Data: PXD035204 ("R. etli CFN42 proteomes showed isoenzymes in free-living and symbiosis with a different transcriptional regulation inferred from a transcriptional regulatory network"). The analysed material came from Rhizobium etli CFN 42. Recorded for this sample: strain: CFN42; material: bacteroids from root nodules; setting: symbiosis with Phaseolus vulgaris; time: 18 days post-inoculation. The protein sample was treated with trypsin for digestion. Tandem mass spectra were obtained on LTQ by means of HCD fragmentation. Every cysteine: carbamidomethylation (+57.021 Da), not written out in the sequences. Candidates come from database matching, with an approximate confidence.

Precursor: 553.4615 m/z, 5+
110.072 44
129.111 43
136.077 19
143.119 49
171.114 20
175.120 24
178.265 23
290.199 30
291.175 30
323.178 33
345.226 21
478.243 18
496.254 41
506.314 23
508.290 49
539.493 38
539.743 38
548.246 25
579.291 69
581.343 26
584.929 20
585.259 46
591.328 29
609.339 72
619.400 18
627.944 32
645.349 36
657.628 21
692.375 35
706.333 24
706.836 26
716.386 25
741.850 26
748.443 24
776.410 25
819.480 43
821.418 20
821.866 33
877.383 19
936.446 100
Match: LTHSGLPSAEQCAGHEEGWAHYLGR [90%]
Elemental formula: C119H175N37O38S; Theoretical neutral mass: 2762.2619 Da; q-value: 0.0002
Peak labels: y1 175.120 | y3 345.226 | y4 508.290 | y5 645.349 | y5(2+) 323.178 | y6 716.386 | y12(2+) 706.333 | y13(2+) 741.850 | y14(2+) 821.866 | y14(3+) 548.246 | y17(3+) 657.628 | b5 496.254 | b6 609.339 | y15-NH3(2+) 877.383 | b5-H2O 478.243 | b6-H2O 591.328 | a6 581.343 | internal-GL-CO 143.119 | internal-GL 171.114 | Imm-H 110.072 | Imm-Y 136.077 | y12(2+) iso1 706.836